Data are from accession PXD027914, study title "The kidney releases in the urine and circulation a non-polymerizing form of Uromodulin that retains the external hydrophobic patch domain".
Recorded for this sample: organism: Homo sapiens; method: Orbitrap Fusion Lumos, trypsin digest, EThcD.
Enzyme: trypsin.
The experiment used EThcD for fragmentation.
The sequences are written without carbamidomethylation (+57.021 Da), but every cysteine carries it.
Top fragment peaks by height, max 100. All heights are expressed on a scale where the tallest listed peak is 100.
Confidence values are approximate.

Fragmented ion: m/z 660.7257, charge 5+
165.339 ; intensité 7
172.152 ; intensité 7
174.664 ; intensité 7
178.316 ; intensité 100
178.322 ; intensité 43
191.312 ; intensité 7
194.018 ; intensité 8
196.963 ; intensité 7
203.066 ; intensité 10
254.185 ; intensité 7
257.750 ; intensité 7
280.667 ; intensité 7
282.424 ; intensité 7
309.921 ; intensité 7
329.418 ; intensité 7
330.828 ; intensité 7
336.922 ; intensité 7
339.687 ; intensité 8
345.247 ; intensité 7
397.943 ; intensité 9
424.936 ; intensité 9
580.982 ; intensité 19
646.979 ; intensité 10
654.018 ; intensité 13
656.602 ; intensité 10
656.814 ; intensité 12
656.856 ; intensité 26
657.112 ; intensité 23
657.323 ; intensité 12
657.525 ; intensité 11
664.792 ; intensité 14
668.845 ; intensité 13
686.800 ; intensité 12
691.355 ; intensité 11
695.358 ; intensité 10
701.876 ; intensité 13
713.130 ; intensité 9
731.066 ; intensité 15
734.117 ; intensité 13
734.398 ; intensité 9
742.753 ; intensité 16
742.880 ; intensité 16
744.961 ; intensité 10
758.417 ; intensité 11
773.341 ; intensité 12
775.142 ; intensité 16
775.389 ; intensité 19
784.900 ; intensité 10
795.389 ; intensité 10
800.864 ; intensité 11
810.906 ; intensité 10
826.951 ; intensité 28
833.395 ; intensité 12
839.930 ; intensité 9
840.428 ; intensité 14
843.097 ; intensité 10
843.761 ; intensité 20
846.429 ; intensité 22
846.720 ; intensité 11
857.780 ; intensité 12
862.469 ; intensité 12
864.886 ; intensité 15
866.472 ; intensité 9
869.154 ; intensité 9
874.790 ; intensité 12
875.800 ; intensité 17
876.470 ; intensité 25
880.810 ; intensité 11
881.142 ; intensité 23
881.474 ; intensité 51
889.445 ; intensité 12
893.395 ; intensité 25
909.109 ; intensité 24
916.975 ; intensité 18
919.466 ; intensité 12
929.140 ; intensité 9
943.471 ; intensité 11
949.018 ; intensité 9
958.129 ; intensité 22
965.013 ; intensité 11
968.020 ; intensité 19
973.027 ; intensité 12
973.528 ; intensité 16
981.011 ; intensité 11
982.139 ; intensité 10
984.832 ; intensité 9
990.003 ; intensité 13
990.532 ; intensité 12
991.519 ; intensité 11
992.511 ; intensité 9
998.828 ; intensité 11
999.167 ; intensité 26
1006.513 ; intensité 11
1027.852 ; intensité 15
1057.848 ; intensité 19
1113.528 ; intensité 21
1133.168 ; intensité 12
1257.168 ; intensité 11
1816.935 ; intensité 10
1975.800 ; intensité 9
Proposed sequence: SDSDITHSPMFHQVEGLLVDRDINFADLK
ID confidence: 90%
Chemical formula: C144H223N39O48S | Precursor mass error: -0.2 ppm | Matched intensity: 18% | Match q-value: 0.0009 | Precursor neutral mass: 3298.592 Da | Order not fixed by the main ion series: S1-D2, D4-H7, S8-H12, Q13-E15, L18-D20, D22-I23, N24-K29
Fragment matches:
  203.07 b2
  657.32 parent-NH3^5
  657.53 parent-NH3^5 13C
  686.80 c12++
  691.36 z6
  701.88 z12++
  758.42 z13++
  773.34 c7
  864.89 c15++
  893.40 c16++
  919.47 z8
  965.01 z17++
  973.03 y17++
  973.53 y17++ 13C
  998.83 z26+++
  999.17 z26+++ 13C
  1027.85 z27+++
  1113.53 c20++